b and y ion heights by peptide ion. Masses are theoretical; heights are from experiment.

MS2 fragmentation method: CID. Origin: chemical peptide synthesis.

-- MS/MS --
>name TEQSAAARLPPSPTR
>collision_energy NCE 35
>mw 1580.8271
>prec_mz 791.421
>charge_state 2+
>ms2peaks
231.098 <1> [b2]
276.167 <3> [y2]
359.156 <2> [b3]
373.219 <6> [y3]
384.224 <1> [y7^2]
408.204 <1> [b8^2]
446.188 <2> [b4]
460.251 <2> [y4]
462.275 <2> [y8^2]
497.793 <4> [y9^2]
513.272 <1> [b10^2]
517.225 <2> [b5]
533.312 <2> [y10^2]
557.304 <6> [y5]
568.830 <6> [y11^2]
588.262 <2> [b6]
605.315 <1> [b12^2]
612.346 <7> [y12^2]
654.357 <74> [y6]
659.299 <7> [b7]
676.376 <100> [y13^2]
704.365 <1> [b14^2]
740.897 <4> [y14^2]
767.441 <26> [y7]
815.401 <28> [b8]
923.542 <1> [y8]
928.485 <35> [b9]
994.579 <1> [y9]
1025.537 <4> [b10]
1065.616 <1> [y10]
1122.590 <1> [b11]
1136.653 <1> [y11]
1209.622 <12> [b12]
1223.686 <1> [y12]
1306.675 <1> [b13]
1351.744 <1> [y13]
1407.723 <10> [b14]

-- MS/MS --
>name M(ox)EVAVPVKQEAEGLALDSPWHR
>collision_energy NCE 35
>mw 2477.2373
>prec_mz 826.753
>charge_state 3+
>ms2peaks
277.085 <4> [b2]
298.159 <1> [y4^2]
312.178 <6> [y2]
341.675 <2> [y5^2]
376.154 <15> [b3]
399.188 <2> [y6^2]
447.191 <14> [b4]
455.730 <2> [y7^2]
491.249 <2> [y8^2]
498.257 <2> [y3]
546.259 <18> [b5]
564.292 <1> [b10^2]
576.301 <2> [y10^2]
595.310 <15> [y4]
640.823 <3> [y11^2]
643.312 <5> [b6]
664.332 <2> [b12^2]
676.341 <3> [y12^2]
682.342 <32> [y5]
692.842 <12> [b13^2]
740.863 <6> [y13^2]
742.380 <4> [b7]
749.385 <7> [b14^2]
784.903 <16> [b15^2]
797.369 <33> [y6]
804.892 <14> [y14^2]
841.445 <4> [b16^2]
868.939 <3> [y15^2]
870.475 <1> [b8]
898.959 <3> [b17^2]
910.453 <26> [y7]
918.474 <2> [y16^2]
942.475 <4> [b18^2]
967.000 <100> [y17^2]
981.490 <24> [y8]
991.001 <3> [b19^2]
998.534 <2> [b9]
1016.534 <23> [y18^2]
1052.053 <54> [y19^2]
1094.574 <4> [y9]
1101.587 <27> [y20^2]
1127.577 <5> [b10]
1151.596 <7> [y10]
1152.570 <18> [b21^2]
1166.108 <2> [y21^2]
1198.614 <1> [b11]
1280.638 <3> [y11]
1327.656 <3> [b12]
1351.675 <2> [y12]
1384.678 <2> [b13]
1480.718 <1> [y13]
1497.762 <2> [b14]
1568.799 <1> [b15]
1608.776 <1> [y14]
1736.871 <1> [y15]
1796.910 <2> [b17]
1883.942 <1> [b18]

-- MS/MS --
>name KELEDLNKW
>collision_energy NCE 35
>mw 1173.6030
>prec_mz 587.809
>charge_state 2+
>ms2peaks
205.097 <24> [y1]
258.145 <11> [b2]
308.153 <1> [b5^2]
333.192 <20> [y2]
338.177 <4> [y5^2]
371.229 <19> [b3]
447.235 <12> [y3]
459.240 <3> [y7^2]
485.764 <7> [b8^2]
500.271 <25> [b4]
523.761 <2> [y8^2]
560.319 <45> [y4]
615.298 <63> [b5]
675.346 <28> [y5]
728.383 <48> [b6]
804.389 <16> [y6]
842.425 <51> [b7]
917.473 <48> [y7]
970.520 <100> [b8]
1046.515 <62> [y8]

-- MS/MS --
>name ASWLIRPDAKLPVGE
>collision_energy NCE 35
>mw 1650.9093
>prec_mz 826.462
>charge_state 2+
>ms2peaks
304.150 <3> [y3]
345.156 <4> [b3]
357.213 <1> [y7^2]
401.203 <67> [y4]
458.240 <7> [b4]
463.253 <1> [y9^2]
470.256 <1> [b8^2]
514.287 <21> [y5]
541.304 <2> [y10^2]
569.822 <2> [b10^2]
571.324 <4> [b5]
597.846 <4> [y11^2]
626.364 <11> [b11^2]
642.382 <4> [y6]
654.388 <6> [y12^2]
674.890 <6> [b12^2]
713.419 <39> [y7]
724.425 <16> [b13^2]
727.425 <40> [b6]
747.427 <8> [y13^2]
752.935 <12> [b14^2]
828.446 <1> [y8]
925.499 <14> [y9]
939.505 <67> [b8]
1010.542 <12> [b9]
1081.600 <14> [y10]
1138.637 <44> [b10]
1194.684 <9> [y11]
1251.721 <100> [b11]
1307.768 <3> [y12]
1348.774 <1> [b12]
1447.842 <1> [b13]
1493.848 <1> [y13]
1504.863 <1> [b14]

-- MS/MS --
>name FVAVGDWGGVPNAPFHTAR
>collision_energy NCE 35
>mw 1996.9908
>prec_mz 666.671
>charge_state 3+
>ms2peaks
242.635 <1> [y4^2]
247.144 <9> [b2]
316.169 <1> [y5^2]
318.181 <9> [b3]
347.204 <1> [y3]
364.696 <1> [y6^2]
400.214 <1> [y7^2]
417.250 <5> [b4]
457.236 <1> [y8^2]
474.271 <1> [b5]
484.263 <1> [y4]
505.762 <9> [y9^2]
555.296 <1> [y10^2]
583.807 <3> [y11^2]
589.298 <2> [b6]
612.318 <10> [y12^2]
631.331 <1> [y5]
705.357 <7> [y13^2]
728.384 <2> [y6]
762.871 <10> [y14^2]
775.377 <3> [b7]
791.381 <32> [y15^2]
799.421 <1> [y7]
826.404 <1> [b16^2]
832.399 <2> [b8]
840.916 <30> [y16^2]
876.434 <100> [y17^2]
876.928 <100> [b17^2]
889.420 <1> [b9]
912.447 <1> [b18^2]
913.464 <1> [y8]
925.968 <2> [y18^2]
988.489 <2> [b10]
1010.517 <4> [y9]
1085.542 <1> [b11]
1109.585 <1> [y10]
1166.607 <1> [y11]
1199.584 <1> [b12]
1223.628 <1> [y12]
1270.621 <1> [b13]
1409.707 <1> [y13]
1514.743 <1> [b15]

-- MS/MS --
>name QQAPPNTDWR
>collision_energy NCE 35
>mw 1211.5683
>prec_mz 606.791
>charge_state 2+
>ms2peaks
175.119 <1> [y1]
257.124 <3> [b2]
328.162 <5> [b3]
346.162 <1> [y5^2]
361.198 <16> [y2]
394.688 <1> [y6^2]
425.214 <1> [b4]
443.214 <100> [y7^2]
476.225 <4> [y3]
478.733 <10> [y8^2]
542.762 <1> [y9^2]
577.273 <6> [y4]
636.310 <1> [b6]
691.316 <1> [y5]
737.358 <1> [b7]
788.369 <8> [y6]
852.385 <5> [b8]
885.421 <23> [y7]
956.458 <8> [y8]
1038.464 <1> [b9]
1084.517 <1> [y9]